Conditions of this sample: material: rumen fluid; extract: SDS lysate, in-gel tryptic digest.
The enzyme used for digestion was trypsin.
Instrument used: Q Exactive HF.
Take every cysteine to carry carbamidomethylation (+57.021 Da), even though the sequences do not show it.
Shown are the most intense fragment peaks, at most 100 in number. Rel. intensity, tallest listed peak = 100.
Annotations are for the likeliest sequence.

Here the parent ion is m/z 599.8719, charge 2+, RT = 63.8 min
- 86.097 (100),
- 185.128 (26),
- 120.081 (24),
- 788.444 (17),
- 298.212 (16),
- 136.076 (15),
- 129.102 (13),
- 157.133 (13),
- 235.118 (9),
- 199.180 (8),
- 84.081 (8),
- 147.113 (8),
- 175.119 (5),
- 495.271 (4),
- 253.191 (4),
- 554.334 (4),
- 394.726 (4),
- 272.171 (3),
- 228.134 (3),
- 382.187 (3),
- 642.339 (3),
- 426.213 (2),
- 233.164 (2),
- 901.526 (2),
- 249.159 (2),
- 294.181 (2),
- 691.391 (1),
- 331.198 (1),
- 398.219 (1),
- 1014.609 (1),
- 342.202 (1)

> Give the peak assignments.
y1 +K	147.113
y2 +F	294.181
y4 +FL	554.334
y5 +H	691.391
y6 +P	788.444
y6^2	394.726
y7 +I	901.526
y8 +L	1014.609
b2 +LA	185.128
b3 +L	298.212
y1-18	129.102
a2	157.133
int PH	235.118
int PHF	382.187
int HFL	398.219
int IPHF	495.271
int PHFLF	642.339
imm(K-17)	84.081
imm(L/I)	86.097
imm(F)	120.081

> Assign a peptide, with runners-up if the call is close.
LALIPHFLFK, 0.99

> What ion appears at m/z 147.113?
For m/z 147.113, the assignment is y1: the last residue (K), charge 1+.